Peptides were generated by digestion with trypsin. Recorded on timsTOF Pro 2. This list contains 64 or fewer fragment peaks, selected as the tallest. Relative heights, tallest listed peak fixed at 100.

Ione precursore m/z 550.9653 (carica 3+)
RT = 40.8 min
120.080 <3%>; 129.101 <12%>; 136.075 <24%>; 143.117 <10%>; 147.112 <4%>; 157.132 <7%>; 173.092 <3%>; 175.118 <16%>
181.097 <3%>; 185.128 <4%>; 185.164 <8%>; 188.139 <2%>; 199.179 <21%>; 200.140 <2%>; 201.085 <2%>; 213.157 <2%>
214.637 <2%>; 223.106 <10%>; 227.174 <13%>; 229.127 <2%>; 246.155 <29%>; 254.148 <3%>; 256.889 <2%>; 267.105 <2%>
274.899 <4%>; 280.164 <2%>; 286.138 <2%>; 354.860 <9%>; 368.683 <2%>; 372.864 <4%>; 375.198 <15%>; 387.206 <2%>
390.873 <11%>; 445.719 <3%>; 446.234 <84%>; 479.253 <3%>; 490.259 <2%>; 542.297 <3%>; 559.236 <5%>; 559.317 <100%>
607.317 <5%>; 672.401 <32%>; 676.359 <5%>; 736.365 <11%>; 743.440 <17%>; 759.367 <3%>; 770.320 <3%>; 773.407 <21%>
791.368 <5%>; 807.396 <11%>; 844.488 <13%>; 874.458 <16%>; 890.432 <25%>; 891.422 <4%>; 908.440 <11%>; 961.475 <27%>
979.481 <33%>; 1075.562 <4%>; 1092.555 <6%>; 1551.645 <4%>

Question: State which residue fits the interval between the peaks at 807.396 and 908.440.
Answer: Peak-to-peak difference 101.044; matches threonine (T), residue mass 101.048.

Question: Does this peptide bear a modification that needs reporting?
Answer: No, none.

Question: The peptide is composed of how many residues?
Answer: 15 residues in total.

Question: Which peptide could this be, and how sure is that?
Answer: VLEHQEATAIIAEAR 99%

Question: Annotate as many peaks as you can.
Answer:
- 157.132: internal AI-CO
- 173.092: internal AT
- 175.118: y1
- 185.128: internal AI
- 185.164: a2
- 199.179: internal II-CO
- 201.085: internal EA
- 213.157: b2
- 227.174: internal II
- 229.127: y2-NH3
- 246.155: y2
- 267.105: internal EH
- 280.164: y5 2+
- 368.683: b6 2+
- 375.198: y3
- 445.719: b8-H2O 2+
- 446.234: y4
- 479.253: b4
- 542.297: y5-NH3
- 559.317: y5
- 607.317: b5
- 672.401: y6
- 736.365: b6
- 743.440: y7
- 807.396: b7
- 844.488: y8
- 890.432: b8-H2O
- 891.422: b8-NH3
- 908.440: b8
- 961.475: b9-H2O
- 979.481: b9
- 1092.555: b10

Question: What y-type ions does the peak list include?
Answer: y1, y2, y3, y4, y5, y6, y7 and y8.

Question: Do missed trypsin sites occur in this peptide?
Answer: No, none.